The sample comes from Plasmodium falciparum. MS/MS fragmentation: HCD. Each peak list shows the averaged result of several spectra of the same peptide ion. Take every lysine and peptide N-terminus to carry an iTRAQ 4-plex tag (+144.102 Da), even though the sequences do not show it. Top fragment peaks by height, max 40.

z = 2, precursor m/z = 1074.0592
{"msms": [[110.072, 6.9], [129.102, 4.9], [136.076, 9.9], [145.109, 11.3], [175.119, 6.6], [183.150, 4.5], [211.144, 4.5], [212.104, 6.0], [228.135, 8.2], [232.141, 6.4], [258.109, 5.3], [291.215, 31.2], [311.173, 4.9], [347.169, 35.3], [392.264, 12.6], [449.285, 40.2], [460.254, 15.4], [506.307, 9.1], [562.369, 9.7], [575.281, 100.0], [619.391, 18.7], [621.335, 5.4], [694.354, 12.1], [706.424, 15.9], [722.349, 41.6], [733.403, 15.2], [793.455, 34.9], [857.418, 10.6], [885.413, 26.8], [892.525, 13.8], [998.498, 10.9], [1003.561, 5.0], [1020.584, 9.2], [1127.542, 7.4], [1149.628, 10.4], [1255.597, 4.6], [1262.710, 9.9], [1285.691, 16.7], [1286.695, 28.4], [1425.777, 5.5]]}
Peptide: SDLDFYLEQVSSGIGTK (99%)
Share of listed intensity explained: 82%
Bond coverage: 16 of 16
Peak labels:
b4: 575.281
b5: 722.349
y3: 449.285
b2: 347.169
y7: 793.455
y1: 291.215
b6: 885.413
y5: 619.391
y6: 706.424
b3: 460.254
y8: 892.525
y2: 392.264
a5: 694.354
cleaved tag: 145.109
b7: 998.498
a6: 857.418
y10: 1149.628
immonium Y: 136.076
y11: 1262.710
y4: 562.369
y9: 1020.584
int QV: 228.135
b8: 1127.542
b1: 232.141
y12: 1425.777
int EQ: 258.109
y9-17: 1003.561
b9: 1255.597